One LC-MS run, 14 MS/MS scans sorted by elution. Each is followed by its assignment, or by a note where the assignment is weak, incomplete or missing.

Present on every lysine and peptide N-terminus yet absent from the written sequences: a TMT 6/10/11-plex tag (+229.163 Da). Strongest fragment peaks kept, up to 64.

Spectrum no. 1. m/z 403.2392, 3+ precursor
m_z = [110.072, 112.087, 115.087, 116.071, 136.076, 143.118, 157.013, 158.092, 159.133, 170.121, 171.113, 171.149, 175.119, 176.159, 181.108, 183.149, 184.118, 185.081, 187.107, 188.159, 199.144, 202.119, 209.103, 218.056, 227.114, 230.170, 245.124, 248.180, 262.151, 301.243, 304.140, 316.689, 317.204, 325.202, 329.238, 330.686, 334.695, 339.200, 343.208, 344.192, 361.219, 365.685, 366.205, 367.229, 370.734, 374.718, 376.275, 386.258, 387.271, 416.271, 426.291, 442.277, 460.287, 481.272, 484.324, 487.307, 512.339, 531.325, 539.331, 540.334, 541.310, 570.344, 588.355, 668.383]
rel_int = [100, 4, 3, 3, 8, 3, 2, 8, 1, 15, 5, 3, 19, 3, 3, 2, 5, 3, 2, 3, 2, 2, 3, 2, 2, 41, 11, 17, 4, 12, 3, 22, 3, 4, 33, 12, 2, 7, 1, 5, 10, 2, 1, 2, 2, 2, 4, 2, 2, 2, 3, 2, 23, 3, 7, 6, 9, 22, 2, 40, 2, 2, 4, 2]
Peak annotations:
- immonium H, 110.072
- immonium R-NH3, 112.087
- int. AV-CO, 143.118
- y1-NH3+, 158.092
- int. AV, 171.113
- int. VV-CO, 171.149
- y1+, 175.119
- int. HA-CO, 181.108
- int. VS, 187.107
- int. VV, 199.144
- int. HA, 209.103
- intact tag, 230.170
- y2-NH3+, 245.124
- y2+, 262.151
- a1+, 301.243
- b1+, 329.238
- b4-NH3++, 330.686
- y6++, 334.695
- b4++, 339.200
- y3-H2O+, 343.208
- y3-NH3+, 344.192
- y3+, 361.219
- b5-NH3++, 366.205
- b5++, 374.718
- b2+, 426.291
- y4-H2O+, 442.277
- y4+, 460.287
- a3+, 512.339
- y5+, 531.325
- b3+, 540.334
- y6+, 668.383
ID: VPNHAVVSR - 0.99
Share of listed intensity explained: 73% | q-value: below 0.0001 | Residues the ladder does not order: none

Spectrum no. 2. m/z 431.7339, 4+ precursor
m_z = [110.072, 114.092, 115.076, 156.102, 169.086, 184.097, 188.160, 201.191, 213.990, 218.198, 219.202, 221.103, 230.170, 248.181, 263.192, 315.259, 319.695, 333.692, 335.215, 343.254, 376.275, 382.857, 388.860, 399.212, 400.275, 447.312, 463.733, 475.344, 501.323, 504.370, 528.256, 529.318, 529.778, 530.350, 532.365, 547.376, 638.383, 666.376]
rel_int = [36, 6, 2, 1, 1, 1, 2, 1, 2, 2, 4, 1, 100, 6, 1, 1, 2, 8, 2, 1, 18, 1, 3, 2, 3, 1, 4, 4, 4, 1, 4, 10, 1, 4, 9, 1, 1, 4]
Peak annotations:
- immonium H, 110.072
- intact tag, 230.170
- a1+, 315.259
- b4++, 333.692
- y4++, 335.215
- b1+, 343.254
- y1+, 376.275
- b5++, 399.212
- b2+, 400.275
- b6++, 463.733
- y2+, 475.344
- a3+, 501.323
- b7++, 528.256
- b3+, 529.318
- y7++, 529.778
- y3+, 532.365
- a4+, 638.383
- b4+, 666.376
ID: IGEHMEEHGVK - 0.99
Share of listed intensity explained: 83% | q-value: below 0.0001 | Residues the ladder does not order: none

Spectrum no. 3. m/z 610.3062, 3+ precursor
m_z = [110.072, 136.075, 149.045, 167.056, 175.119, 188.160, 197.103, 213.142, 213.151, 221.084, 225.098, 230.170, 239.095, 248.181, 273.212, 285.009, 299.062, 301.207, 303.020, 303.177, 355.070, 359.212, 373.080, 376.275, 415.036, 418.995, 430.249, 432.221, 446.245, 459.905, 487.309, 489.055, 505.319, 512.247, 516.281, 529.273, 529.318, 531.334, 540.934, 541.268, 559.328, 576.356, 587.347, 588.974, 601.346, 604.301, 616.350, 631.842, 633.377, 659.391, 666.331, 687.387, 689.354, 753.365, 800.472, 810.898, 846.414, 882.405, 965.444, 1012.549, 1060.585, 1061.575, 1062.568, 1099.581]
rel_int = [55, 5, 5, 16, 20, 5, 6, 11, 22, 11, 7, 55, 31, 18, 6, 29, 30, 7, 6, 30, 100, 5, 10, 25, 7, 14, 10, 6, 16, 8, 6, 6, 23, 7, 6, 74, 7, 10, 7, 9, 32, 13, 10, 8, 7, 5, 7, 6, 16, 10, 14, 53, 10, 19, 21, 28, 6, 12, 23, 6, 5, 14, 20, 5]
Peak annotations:
- immonium H, 110.072
- y1+, 175.119
- intact tag, 230.170
- y2+, 303.177
- b1+, 359.212
- y3+, 432.221
- b2+, 446.245
- y4-NH3+, 512.247
- y4+, 529.273
- a3+, 531.334
- b3+, 559.328
- p-CH4SO+++, 588.974
- p-H2O+++, 604.301
- a4+, 659.391
- y5+, 666.331
- b4+, 687.387
- y6+, 753.365
- b5+, 800.472
- y7+, 882.405
- y8-CH4SO+, 965.444
- b7-CH4SO+, 1012.549
- b8-CH4SO+, 1099.581
ID: ESLQLM(+15.99)ESHPEQR - 0.99
Share of listed intensity explained: 45% | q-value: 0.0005 | Residues the ladder does not order: none

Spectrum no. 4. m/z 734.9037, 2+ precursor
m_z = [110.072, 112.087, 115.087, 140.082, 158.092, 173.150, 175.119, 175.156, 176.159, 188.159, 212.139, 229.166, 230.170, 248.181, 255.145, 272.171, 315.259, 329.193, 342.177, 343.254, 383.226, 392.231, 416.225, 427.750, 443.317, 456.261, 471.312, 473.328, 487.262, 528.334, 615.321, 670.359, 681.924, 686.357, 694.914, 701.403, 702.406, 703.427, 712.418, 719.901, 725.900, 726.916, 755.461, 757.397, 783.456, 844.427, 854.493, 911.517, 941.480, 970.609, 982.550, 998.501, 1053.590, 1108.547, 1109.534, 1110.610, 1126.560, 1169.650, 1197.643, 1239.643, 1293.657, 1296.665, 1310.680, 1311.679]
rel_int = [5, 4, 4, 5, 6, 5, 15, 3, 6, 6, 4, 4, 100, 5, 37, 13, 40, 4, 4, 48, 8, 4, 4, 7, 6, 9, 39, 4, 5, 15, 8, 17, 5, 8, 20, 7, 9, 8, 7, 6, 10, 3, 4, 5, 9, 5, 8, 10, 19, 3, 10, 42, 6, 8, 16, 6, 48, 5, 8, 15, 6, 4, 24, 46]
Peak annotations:
- immonium R-NH3, 112.087
- y1-NH3+, 158.092
- y1+, 175.119
- intact tag, 230.170
- y9++, 427.750
- y10++, 456.261
- p-H2O++, 725.900
- y9+, 854.493
- y10+, 911.517
- y11+, 982.550
ID: AGEAGQLAAAGPAR - 0.80 / AGEAGQLAAAGAPR - 0.05

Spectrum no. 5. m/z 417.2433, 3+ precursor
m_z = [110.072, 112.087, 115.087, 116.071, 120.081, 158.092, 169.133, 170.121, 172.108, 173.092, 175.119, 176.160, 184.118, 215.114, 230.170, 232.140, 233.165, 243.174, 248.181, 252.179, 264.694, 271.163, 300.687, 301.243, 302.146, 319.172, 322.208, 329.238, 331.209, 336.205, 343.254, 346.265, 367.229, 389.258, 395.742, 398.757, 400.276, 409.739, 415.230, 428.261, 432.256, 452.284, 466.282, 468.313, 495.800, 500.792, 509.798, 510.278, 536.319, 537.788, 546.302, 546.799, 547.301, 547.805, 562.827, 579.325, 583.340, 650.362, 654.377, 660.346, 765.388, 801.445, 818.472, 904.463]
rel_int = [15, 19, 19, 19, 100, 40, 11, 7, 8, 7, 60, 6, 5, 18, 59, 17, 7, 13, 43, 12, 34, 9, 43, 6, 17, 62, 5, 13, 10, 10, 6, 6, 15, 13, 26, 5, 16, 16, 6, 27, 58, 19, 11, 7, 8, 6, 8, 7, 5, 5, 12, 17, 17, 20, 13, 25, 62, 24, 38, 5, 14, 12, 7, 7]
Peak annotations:
- immonium R-NH3, 112.087
- immonium F, 120.081
- y1-NH3+, 158.092
- y1+, 175.119
- y2-NH3+, 215.114
- intact tag, 230.170
- y2+, 232.140
- b2++, 243.174
- b3++, 300.687
- a1+, 301.243
- y3-NH3+, 302.146
- y3+, 319.172
- b1+, 329.238
- b4++, 336.205
- b5++, 409.739
- y4-NH3+, 415.230
- y4+, 432.256
- b6++, 466.282
- b2-NH3+, 468.313
- b7-H2O++, 500.792
- b7++, 509.798
- y5+, 579.325
- b3-NH3+, 583.340
- y6+, 650.362
- b4-NH3+, 654.377
- y7+, 765.388
- b5-NH3+, 801.445
- b5+, 818.472
- y8-NH3+, 904.463
ID: VRDAFLSGR - 0.99
Share of listed intensity explained: 63% | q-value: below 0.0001 | Residues the ladder does not order: none

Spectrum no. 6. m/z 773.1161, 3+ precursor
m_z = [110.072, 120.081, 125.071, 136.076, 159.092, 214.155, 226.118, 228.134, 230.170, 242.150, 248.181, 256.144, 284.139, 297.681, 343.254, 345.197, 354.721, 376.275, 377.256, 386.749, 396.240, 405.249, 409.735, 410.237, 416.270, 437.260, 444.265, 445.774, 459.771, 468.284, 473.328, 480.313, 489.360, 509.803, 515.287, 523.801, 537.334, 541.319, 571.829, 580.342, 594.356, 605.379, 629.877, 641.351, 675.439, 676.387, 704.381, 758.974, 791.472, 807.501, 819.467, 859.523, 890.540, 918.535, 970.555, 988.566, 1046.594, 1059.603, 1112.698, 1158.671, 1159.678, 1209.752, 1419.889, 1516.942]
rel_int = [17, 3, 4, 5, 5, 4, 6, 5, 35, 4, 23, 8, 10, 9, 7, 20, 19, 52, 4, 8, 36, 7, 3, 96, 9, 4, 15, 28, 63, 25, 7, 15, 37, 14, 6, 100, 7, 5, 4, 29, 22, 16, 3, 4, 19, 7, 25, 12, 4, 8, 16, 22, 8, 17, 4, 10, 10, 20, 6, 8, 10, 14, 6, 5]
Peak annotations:
- immonium H, 110.072
- immonium W, 159.092
- int. QL-CO, 214.155
- int. PQ, 226.118
- int. QV, 228.134
- intact tag, 230.170
- int. QL, 242.150
- int. PW-CO, 256.144
- int. PW, 284.139
- b4++, 297.681
- b1+, 343.254
- y1+, 376.275
- y4++, 386.749
- b6++, 410.237
- b7++, 459.771
- b2+, 480.313
- y2+, 489.360
- b8-NH3++, 515.287
- b8++, 523.801
- b3+, 537.334
- b9-NH3++, 571.829
- b9++, 580.342
- b4+, 594.356
- b10++, 629.877
- y3+, 675.439
- a6+, 791.472
- b6+, 819.467
- y5+, 859.523
- a7+, 890.540
- b7+, 918.535
- y6-H2O+, 970.555
- y6+, 988.566
- b8+, 1046.594
- y7+, 1059.603
- y8+, 1158.671
- b9+, 1159.678
ID: LHGGPQVQLVAESPWLK - 0.99
Share of listed intensity explained: 68% | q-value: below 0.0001 | Residues the ladder does not order: P5-Q6
Looks chimeric with: DVPYPPPLPPAVEAIRK, charge 3, m/z 773.12; its peaks: b2+ 444.265, b3+ 541.319, b4+ 704.381, y8+ 1112.698, y9+ 1209.752, y11+ 1419.889, y12+ 1516.942

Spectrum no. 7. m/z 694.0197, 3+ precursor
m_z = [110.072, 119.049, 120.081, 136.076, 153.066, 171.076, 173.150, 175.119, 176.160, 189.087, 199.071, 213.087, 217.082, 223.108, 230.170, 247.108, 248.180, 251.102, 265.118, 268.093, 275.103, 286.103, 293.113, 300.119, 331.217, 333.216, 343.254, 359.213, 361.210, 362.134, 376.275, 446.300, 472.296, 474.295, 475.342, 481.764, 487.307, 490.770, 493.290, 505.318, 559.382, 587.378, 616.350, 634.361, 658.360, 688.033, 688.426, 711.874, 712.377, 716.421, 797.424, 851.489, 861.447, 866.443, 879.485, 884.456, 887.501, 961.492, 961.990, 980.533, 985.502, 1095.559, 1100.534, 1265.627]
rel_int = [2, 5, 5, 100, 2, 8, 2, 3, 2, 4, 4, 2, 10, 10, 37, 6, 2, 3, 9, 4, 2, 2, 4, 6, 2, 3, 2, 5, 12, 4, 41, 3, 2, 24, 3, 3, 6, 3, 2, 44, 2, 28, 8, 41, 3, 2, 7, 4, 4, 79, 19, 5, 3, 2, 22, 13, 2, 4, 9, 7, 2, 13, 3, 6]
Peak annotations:
- immonium Y, 136.076
- int. TS-H2O, 171.076
- int. TS, 189.087
- int. TD-H2O, 199.071
- int. TD, 217.082
- int. SY-CO, 223.108
- intact tag, 230.170
- int. YT-H2O, 247.108
- int. SY, 251.102
- int. YT, 265.118
- int. EY-H2O, 275.103
- int. EY, 293.113
- a1+, 333.216
- b1+, 361.210
- y1+, 376.275
- a2+, 446.300
- b2+, 474.295
- y2-H2O+, 487.307
- y2+, 505.318
- a3+, 559.382
- b3+, 587.378
- y3-H2O+, 616.350
- y3+, 634.361
- a4+, 688.426
- b4+, 716.421
- y4+, 797.424
- a5+, 851.489
- y5-H2O+, 866.443
- b5+, 879.485
- y5+, 884.456
- b6+, 980.533
- y6+, 985.502
- b7+, 1095.559
- y7+, 1100.534
- b9-H2O+, 1265.627
ID: MLLEYTDTSYEEK - 0.99
Share of listed intensity explained: 86% | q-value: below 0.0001 | Residues the ladder does not order: none

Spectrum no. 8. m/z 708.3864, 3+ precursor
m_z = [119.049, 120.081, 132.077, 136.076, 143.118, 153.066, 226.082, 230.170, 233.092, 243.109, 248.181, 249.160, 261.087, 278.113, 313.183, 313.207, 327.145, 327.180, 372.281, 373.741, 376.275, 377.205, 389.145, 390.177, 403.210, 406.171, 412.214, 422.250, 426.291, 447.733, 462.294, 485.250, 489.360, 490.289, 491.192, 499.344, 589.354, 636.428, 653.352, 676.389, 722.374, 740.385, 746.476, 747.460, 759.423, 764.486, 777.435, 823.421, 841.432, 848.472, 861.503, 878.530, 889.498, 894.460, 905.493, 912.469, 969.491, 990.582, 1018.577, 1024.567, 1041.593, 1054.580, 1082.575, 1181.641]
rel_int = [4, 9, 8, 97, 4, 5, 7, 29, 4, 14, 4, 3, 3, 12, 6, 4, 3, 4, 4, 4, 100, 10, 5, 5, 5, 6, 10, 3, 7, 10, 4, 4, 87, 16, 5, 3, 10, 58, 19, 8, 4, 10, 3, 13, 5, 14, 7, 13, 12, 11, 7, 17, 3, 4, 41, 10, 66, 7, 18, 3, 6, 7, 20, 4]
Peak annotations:
- immonium F, 120.081
- immonium Y, 136.076
- intact tag, 230.170
- int. NQ, 243.109
- int. YN, 278.113
- y1+, 376.275
- b1+, 377.205
- int. NQF, 390.177
- int. YNQ, 406.171
- b2-CH4SO+, 426.291
- a2+, 462.294
- y2+, 489.360
- b2+, 490.289
- b3-CH4SO+, 589.354
- y3+, 636.428
- b3+, 653.352
- b4-CH4SO+, 676.389
- b4-H2O+, 722.374
- b4+, 740.385
- y4-H2O+, 746.476
- y4-NH3+, 747.460
- y4+, 764.486
- b5-CH4SO+, 777.435
- b5-H2O+, 823.421
- b5+, 841.432
- b6-CH4SO+, 848.472
- y5-NH3+, 861.503
- y5+, 878.530
- b6-H2O+, 894.460
- b7-CH4SO+, 905.493
- b6+, 912.469
- b7+, 969.491
- b8-CH4SO+, 1018.577
- y6-NH3+, 1024.567
- y6+, 1041.593
- a8+, 1054.580
- b8+, 1082.575
- b9-CH4SO+, 1181.641
ID: M(+15.99)IYSTAGLYNQFIK - 0.99
Share of listed intensity explained: 86% | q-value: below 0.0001 | Residues the ladder does not order: none

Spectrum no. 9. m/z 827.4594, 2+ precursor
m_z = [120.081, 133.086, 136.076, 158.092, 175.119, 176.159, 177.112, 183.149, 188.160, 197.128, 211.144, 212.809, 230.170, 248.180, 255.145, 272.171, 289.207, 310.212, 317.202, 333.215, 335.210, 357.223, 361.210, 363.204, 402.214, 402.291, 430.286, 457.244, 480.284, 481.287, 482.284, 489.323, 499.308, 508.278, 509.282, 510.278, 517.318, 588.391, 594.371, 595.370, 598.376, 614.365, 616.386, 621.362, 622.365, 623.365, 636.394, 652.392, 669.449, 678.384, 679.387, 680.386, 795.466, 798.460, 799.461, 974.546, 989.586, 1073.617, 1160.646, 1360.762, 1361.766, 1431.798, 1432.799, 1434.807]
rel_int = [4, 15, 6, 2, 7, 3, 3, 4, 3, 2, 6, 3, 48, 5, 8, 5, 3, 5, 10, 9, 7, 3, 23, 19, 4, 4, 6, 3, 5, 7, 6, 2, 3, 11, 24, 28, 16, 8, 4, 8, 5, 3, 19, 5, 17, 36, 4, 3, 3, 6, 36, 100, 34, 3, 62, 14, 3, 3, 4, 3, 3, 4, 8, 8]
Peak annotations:
- immonium F, 120.081
- immonium Y, 136.076
- y1-NH3+, 158.092
- y1+, 175.119
- intact tag, 230.170
- y2-NH3+, 255.145
- y2+, 272.171
- a1+, 289.207
- b1+, 317.202
- y3-NH3+, 402.214
- a2+, 402.291
- b2+, 430.286
- a3+, 489.323
- b3-H2O+, 499.308
- b3+, 517.318
- a4+, 588.391
- b4-H2O+, 598.376
- b4+, 616.386
- p-CH4SO++, 795.466
- y8-CH4SO+, 974.546
- b7+, 989.586
- y9-CH4SO+, 1073.617
- y10-CH4SO+, 1160.646
ID: SLSVPIYM(+15.99)VFPR - 0.90
Share of listed intensity explained: 30% | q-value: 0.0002 | Residues the ladder does not order: P5-Y7, M8-F10

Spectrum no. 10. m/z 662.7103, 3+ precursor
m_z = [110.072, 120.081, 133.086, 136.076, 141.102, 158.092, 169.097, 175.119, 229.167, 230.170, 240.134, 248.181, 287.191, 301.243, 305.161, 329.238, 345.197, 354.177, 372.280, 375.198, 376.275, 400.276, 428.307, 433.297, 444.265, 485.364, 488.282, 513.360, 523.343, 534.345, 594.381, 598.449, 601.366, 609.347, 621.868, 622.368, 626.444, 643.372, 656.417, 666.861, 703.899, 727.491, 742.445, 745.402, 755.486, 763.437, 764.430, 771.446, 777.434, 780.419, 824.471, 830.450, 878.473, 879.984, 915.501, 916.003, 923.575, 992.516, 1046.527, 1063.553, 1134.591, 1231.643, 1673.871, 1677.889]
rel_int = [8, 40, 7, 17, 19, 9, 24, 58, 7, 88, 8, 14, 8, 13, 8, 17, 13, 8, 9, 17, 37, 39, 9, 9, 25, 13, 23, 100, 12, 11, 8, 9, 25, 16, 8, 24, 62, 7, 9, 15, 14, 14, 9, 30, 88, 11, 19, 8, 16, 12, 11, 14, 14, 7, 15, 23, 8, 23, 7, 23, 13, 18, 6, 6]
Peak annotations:
- immonium Y, 136.076
- int. PA-CO, 141.102
- y1-NH3+, 158.092
- int. PA, 169.097
- y1+, 175.119
- intact tag, 230.170
- int. PAA, 240.134
- b1+, 287.191
- int. PAAN, 354.177
- a2+, 372.280
- y3+, 375.198
- b2+, 400.276
- a3+, 485.364
- y4+, 488.282
- b3+, 513.360
- a4+, 598.449
- y5+, 601.366
- b4+, 626.444
- a5+, 727.491
- b5+, 755.486
- y6+, 764.430
- y7+, 878.473
- b7+, 923.575
- y8+, 992.516
- y9-NH3+, 1046.527
- y9+, 1063.553
- y10+, 1134.591
- y11+, 1231.643
ID: GLLIEPAANNYLLAER - 0.99
Share of listed intensity explained: 60% | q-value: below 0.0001 | Residues the ladder does not order: A14-E15

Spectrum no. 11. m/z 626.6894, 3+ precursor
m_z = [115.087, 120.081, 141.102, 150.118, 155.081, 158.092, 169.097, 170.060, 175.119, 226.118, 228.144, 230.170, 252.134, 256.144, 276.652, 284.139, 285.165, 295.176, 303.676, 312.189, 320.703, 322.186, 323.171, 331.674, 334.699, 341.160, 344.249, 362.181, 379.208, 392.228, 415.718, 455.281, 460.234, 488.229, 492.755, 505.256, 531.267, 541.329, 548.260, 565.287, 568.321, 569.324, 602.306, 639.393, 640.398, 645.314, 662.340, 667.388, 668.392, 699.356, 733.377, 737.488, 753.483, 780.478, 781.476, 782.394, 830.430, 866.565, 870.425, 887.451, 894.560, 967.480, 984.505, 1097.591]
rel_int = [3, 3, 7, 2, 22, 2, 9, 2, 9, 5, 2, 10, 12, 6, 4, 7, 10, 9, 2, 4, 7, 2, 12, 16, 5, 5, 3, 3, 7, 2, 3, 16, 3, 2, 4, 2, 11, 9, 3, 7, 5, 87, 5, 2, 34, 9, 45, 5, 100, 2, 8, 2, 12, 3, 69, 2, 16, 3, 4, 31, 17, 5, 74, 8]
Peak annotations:
- immonium F, 120.081
- int. PA-CO, 141.102
- int. PG, 155.081
- y1-NH3+, 158.092
- int. PA, 169.097
- y1+, 175.119
- int. GPA, 226.118
- intact tag, 230.170
- int. PGP, 252.134
- int. PW-CO, 256.144
- int. PW, 284.139
- y2+, 322.186
- int. PGPA, 323.171
- y5++, 331.674
- int. PWG, 341.160
- y3-NH3+, 362.181
- y3+, 379.208
- y7++, 415.718
- b2+, 455.281
- int. PWGF, 488.229
- y9++, 492.755
- a3+, 541.329
- y4-NH3+, 548.260
- y4+, 565.287
- b3+, 569.324
- a4+, 640.398
- y5-NH3+, 645.314
- y5+, 662.340
- b4+, 668.392
- y6+, 733.377
- a5+, 753.483
- b5+, 781.476
- y7+, 830.430
- a6+, 866.565
- y8-NH3+, 870.425
- y8+, 887.451
- b6+, 894.560
- y9-NH3+, 967.480
- y9+, 984.505
- y10+, 1097.591
ID: PQNVILPGPAPWGFR - 0.99
Share of listed intensity explained: 88% | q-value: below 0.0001 | Residues the ladder does not order: P1-Q2

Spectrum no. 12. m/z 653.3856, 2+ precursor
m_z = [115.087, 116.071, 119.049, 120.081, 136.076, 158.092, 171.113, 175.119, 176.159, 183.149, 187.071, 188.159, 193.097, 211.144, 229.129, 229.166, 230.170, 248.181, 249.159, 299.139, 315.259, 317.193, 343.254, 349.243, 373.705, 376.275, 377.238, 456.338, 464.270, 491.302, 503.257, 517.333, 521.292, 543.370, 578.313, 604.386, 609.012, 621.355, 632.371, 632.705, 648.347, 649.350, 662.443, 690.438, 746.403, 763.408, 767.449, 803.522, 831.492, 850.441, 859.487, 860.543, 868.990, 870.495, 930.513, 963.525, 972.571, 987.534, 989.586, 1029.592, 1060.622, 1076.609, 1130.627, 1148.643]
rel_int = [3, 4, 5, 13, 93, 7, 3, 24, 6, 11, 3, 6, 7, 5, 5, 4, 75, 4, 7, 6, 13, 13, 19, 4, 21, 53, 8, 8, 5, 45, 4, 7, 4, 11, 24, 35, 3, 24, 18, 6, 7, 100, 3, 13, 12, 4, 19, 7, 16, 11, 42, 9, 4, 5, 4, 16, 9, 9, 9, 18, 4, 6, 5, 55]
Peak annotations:
- immonium F, 120.081
- y1-NH3+, 158.092
- y1+, 175.119
- y2-NH3+, 229.129
- intact tag, 230.170
- a1+, 315.259
- y3+, 317.193
- b1+, 343.254
- b2+, 456.338
- y5+, 503.257
- b3+, 543.370
- a4+, 662.443
- b4+, 690.438
- y7+, 763.408
- b5+, 803.522
- y8+, 850.441
- b6+, 860.543
- y9+, 963.525
- b7+, 989.586
- b8+, 1060.622
ID: LLSFLGEAAR - 0.99
Share of listed intensity explained: 27% | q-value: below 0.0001 | Residues the ladder does not order: none
Looks chimeric with: FSGGAPILGYYIDK, charge 3, m/z 653.70; its peaks: y1+ 376.275, b2+ 464.270, y2+ 491.302, b3+ 521.292, b4+ 578.313, y3+ 604.386, b5+ 649.350, b6+ 746.403, y4+ 767.449, b7+ 859.487, y5+ 930.513, b8+ 972.571, y6+ 987.534, b9+ 1029.592

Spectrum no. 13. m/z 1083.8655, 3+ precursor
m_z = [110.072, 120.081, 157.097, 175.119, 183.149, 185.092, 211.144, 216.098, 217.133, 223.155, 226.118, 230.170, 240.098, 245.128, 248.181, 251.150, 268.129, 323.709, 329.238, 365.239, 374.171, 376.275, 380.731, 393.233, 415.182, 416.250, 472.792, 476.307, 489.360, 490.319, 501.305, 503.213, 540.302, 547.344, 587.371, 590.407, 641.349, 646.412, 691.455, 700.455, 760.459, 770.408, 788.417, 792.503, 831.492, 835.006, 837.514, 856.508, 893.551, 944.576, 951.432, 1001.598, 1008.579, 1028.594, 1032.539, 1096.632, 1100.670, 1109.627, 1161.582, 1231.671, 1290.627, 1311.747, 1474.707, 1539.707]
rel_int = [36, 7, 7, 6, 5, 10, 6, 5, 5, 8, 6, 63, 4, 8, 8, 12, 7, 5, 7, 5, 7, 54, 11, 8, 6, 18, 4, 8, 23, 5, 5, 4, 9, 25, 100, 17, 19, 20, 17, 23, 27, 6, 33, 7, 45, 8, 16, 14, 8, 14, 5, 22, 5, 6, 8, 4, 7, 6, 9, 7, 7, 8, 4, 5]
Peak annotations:
- immonium H, 110.072
- immonium F, 120.081
- intact tag, 230.170
- a1+, 365.239
- int. PFE, 374.171
- y1+, 376.275
- b1+, 393.233
- int. PSTE, 415.182
- y2+, 490.319
- int. PFEE, 503.213
- b2+, 540.302
- y3+, 587.371
- b3+, 641.349
- y4+, 700.455
- b4-H2O+, 770.408
- b4+, 788.417
- y5+, 837.514
- b6+, 1032.539
- b7+, 1161.582
- b8+, 1290.627
ID: YFTFPFEEMTPSTEESM(+15.99)IHLPNK - 0.65 / YFTFPFEEM(+15.99)TPSTEESMIHLPNK - 0.35

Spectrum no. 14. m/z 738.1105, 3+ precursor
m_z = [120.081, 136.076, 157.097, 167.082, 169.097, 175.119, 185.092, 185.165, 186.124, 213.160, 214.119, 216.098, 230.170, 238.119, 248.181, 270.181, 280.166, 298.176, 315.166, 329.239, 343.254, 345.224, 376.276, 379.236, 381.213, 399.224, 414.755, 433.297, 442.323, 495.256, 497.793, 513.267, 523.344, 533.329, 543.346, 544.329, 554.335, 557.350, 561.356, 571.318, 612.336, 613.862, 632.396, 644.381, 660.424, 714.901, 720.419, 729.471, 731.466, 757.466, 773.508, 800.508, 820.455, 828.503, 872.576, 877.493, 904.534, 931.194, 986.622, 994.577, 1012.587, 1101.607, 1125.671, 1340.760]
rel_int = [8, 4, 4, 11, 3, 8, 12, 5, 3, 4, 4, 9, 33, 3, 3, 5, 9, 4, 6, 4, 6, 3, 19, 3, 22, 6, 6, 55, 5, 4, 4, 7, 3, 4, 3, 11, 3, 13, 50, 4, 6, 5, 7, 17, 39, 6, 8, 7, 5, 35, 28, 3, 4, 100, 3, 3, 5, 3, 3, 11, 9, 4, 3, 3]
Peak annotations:
- int. PS-CO, 157.097
- int. PS-H2O, 167.082
- int. AP, 169.097
- int. PS, 185.092
- int. VL-CO, 185.165
- int. NV-CO, 186.124
- int. VL, 213.160
- int. NV, 214.119
- int. TN, 216.098
- intact tag, 230.170
- int. PSI-H2O, 280.166
- int. PSI, 298.176
- int. TNV, 315.166
- b1+, 343.254
- y1+, 376.276
- int. PSIT, 399.224
- y2+, 433.297
- b2+, 442.323
- int. PSITN, 513.267
- y3-H2O+, 543.346
- b3+, 557.350
- y3+, 561.356
- int. PSITNV, 612.336
- b4+, 644.381
- y4+, 660.424
- a5+, 729.471
- b5+, 757.466
- y5+, 773.508
- a6+, 800.508
- b6+, 828.503
- y6+, 872.576
- y15-NH3++, 877.493
- y7+, 986.622
- b8-H2O+, 994.577
- b8+, 1012.587
- b9+, 1125.671
- b11+, 1340.760
ID: LVDSLAPSITNVLVQGK - 0.99
Share of listed intensity explained: 78% | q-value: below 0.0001 | Residues the ladder does not order: P7-S8

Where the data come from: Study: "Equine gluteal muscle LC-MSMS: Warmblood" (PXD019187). Taxonomy: Equus caballus. The study asks which molecular changes drive myofibrillar myopathy (MFM) in Warmblood horses. Gluteus medius biopsies from 5 MFM and 4 control Warmblood horses were profiled by TMT10 quantitative proteomics alongside a separate mRNA-seq dataset. Conditions of this sample: strain: Warmblood; material: gluteus medius muscle; mixed groups: myofibrillar myopathy and control horses in one TMT10 set; extract: RIPA buffer protein extract, tryptic peptides. Digestion protease: trypsin. The instrument in this experiment was Q Exactive HF.